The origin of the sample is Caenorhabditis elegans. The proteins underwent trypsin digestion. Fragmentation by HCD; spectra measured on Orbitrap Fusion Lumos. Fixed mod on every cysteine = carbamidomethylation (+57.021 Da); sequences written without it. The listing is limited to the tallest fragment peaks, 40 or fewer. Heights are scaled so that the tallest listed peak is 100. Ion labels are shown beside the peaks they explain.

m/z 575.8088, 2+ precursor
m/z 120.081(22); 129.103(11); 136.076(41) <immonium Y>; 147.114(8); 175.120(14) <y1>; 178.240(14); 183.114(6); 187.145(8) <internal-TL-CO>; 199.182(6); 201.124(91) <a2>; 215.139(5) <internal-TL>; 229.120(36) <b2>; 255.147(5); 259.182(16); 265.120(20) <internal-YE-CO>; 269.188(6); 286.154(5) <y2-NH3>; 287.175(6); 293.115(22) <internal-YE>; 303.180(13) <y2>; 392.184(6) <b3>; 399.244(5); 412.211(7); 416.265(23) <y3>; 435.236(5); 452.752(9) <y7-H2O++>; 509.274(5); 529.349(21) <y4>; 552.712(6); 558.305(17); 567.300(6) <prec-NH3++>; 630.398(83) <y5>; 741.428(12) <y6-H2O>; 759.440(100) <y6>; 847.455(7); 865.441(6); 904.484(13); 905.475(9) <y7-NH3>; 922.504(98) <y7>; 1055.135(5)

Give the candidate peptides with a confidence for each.
- DLYETLLQR, 99%

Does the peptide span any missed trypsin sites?
Zero missed sites.

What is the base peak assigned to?
That's y6 at m/z 759.440, in other words the last 6 residues (ETLLQR), charge 1+.

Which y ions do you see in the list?
y1, y2, y3, y4, y5, y6 and y7.

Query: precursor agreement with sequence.
The calculated m/z comes out at 575.8088, for an error of +0.1 ppm.